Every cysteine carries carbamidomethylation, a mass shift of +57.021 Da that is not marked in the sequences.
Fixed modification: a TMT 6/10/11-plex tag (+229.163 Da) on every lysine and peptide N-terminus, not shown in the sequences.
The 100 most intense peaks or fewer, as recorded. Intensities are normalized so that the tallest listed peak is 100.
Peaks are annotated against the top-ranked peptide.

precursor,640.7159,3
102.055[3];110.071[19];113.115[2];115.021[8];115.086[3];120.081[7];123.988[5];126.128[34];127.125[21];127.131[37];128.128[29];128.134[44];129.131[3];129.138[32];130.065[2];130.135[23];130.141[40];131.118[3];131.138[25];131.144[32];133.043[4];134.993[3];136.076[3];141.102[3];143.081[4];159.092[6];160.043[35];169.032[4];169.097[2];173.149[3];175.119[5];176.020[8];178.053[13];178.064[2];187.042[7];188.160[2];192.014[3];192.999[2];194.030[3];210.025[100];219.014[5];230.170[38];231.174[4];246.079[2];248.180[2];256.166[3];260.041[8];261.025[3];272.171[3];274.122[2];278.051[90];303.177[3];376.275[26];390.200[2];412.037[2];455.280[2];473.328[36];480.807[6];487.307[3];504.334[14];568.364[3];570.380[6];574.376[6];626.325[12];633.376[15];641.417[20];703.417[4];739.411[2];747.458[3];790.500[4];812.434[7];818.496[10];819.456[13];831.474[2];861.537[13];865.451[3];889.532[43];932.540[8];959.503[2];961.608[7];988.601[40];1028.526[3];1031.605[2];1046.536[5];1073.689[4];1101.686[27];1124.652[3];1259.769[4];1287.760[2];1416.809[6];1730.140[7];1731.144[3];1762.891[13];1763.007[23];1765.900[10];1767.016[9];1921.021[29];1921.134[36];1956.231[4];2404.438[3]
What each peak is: 376.275 (y1 +K), 504.334 (y2 +Q), 633.376 (y3 +E), 819.456 (y4 +W), 932.540 (y5 +L), 1031.605 (y6 +V), 390.200 (b1 +C), 747.458 (b2 +K), 818.496 (b3 +A), 889.532 (b4 +A), 988.601 (b5 +V), 1101.686 (b6 +L), 1287.760 (b7 +W), 1416.809 (b8 +E), 487.307 (y2-NH3), 790.500 (a3), 861.537 (a4), 1073.689 (a6), 1259.769 (a7), 102.055 (immonium E), 133.043 (immonium C(cam)), 159.092 (immonium W), 230.170 (whole tag), 126.128 (reporter ion), 127.125 (reporter ion), 127.131 (reporter ion), 128.128 (reporter ion), 128.134 (reporter ion), 129.131 (reporter ion), 129.138 (reporter ion), 130.135 (reporter ion), 130.141 (reporter ion), 131.138 (reporter ion), 131.144 (reporter ion), 231.174 (whole tag M+1)
Shortlist:
#1 CKAAVLWEQK, probability 99%
Mods: only the fixed ones | Molecular formula: C79[13C]12H149N18[15N]3O21S | Theoretical neutral mass: 1919.1271 Da | Precursor mass error: -0.7 ppm | Backbone bonds with an ion: 9 of 9 | From protein: All-trans-retinol dehydrogenase [NAD(+)] ADH7 (ADH7, P40394) | Species: Homo sapiens | Order taken from the database: none

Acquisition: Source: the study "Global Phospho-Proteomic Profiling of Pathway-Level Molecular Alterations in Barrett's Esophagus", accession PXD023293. This sample is of Homo sapiens origin. Recorded for this sample: material: esophageal biopsy; multiplexed: Barrett's esophagus, paired adjacent normal and non-Barrett's control biopsies. The enzyme used for digestion was trypsin. Acquired on Q Exactive HF-X. The software merged each recognised isotope cluster into one peak at charge 1.